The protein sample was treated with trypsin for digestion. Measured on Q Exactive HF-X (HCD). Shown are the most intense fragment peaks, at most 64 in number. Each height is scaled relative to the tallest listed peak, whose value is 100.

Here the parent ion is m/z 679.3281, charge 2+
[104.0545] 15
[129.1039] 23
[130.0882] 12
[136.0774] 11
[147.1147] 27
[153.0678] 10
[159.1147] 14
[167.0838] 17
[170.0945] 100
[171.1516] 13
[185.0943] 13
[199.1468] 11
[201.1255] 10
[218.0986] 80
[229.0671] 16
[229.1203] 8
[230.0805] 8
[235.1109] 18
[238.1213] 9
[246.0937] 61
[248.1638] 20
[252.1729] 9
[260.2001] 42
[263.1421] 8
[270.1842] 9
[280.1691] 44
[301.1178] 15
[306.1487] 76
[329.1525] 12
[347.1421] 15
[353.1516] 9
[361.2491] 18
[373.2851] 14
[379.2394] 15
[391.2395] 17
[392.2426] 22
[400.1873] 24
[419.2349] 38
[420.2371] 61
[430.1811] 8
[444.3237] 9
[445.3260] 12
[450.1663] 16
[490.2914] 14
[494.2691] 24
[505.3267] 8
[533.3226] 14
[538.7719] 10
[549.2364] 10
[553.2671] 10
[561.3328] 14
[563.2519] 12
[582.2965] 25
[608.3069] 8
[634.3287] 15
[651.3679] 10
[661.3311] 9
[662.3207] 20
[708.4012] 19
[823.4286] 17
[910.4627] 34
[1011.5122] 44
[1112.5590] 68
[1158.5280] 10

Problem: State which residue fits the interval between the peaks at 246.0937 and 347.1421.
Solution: The step is 101.0484; threonine (T) has residue mass 101.0477 and matches it.

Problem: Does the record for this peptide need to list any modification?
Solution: No reportable modification.

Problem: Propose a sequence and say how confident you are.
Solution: NMTTSDFAEITK
Reliability: 0.99

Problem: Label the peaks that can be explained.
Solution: 218.0986: a2; 1112.5590: y10; 246.0937: b2; 1011.5122: y9; 910.4627: y8; 147.1147: y1; 129.1039: y1-H2O; 248.1638: y2; 708.4012: y6; 361.2491: y3; 823.4286: y7; 229.0671: b2-NH3; 347.1421: b3; 104.0545: imm. M; 490.2914: y4; 561.3328: y5; 130.0882: y1-NH3; 430.1811: b4-H2O